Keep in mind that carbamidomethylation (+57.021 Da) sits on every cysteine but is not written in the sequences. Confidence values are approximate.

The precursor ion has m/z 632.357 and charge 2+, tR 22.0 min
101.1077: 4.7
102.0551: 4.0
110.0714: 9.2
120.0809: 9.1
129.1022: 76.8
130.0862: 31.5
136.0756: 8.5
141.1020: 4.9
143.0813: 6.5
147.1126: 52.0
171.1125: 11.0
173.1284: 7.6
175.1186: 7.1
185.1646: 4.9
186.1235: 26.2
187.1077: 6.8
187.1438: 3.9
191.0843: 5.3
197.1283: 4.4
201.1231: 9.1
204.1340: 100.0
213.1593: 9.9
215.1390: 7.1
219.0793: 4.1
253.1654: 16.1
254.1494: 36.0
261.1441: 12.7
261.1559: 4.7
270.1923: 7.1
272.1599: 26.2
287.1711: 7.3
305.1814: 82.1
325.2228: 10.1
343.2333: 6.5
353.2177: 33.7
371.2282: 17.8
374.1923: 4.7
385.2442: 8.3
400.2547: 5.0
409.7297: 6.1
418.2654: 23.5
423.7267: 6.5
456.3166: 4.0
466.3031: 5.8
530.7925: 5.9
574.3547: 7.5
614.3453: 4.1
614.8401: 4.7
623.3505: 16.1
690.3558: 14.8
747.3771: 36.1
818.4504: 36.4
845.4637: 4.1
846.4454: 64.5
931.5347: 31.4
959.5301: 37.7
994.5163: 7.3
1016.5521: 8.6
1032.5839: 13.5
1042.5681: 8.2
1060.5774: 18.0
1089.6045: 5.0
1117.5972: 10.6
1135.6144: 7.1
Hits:
  IRGSFEGVLTGK: 0.99
Calculated monoisotopic mass: 1262.6983 Da; Matched intensity: 82%; Cleavages seen: 7 of 11; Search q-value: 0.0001; Protein's organism: Roseburia intestinalis; Precursor neutral mass: 1262.699 Da
Fragment annotation: 101.1077 = immonium K; 102.0551 = immonium E; 120.0809 = immonium F; 129.1022 = y1-H2O; 130.0862 = y1-NH3; 147.1126 = y1; 185.1646 = internal VL-CO; 186.1235 = y2-H2O; 187.1077 = y2-NH3; 187.1438 = internal LT-CO; 197.1283 = internal LT-H2O; 204.1340 = y2; 213.1593 = internal VL; 215.1390 = internal LT; 253.1654 = b2-NH3; 254.1494 = internal LTG-H2O; 270.1923 = b2; 272.1599 = internal LTG; 287.1711 = y3-H2O; 305.1814 = y3; 371.2282 = internal GVLT; 374.1923 = b7²⁺; 400.2547 = y4-H2O; 418.2654 = y4; 423.7267 = b8²⁺; 530.7925 = b10²⁺; 574.3547 = y6; 623.3505 = prec-H2O²⁺; 690.3558 = b6; 747.3771 = b7; 818.4504 = a8; 846.4454 = b8; 931.5347 = a9; 959.5301 = b9; 994.5163 = y10; 1032.5839 = a10; 1042.5681 = b10-H2O; 1060.5774 = b10; 1089.6045 = a11; 1117.5972 = b11

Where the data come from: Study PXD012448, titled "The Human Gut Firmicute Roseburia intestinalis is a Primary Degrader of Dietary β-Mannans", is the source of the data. The sample was taken from Roseburia intestinalis L1-82. Experimental condition: strain: L1-82; genome: PRJNA30005; medium: YCFA with 0.5% glucose; time: mid-exponential phase. Digestion protease: trypsin. MS2 spectra: HCD, acquired on Q Exactive.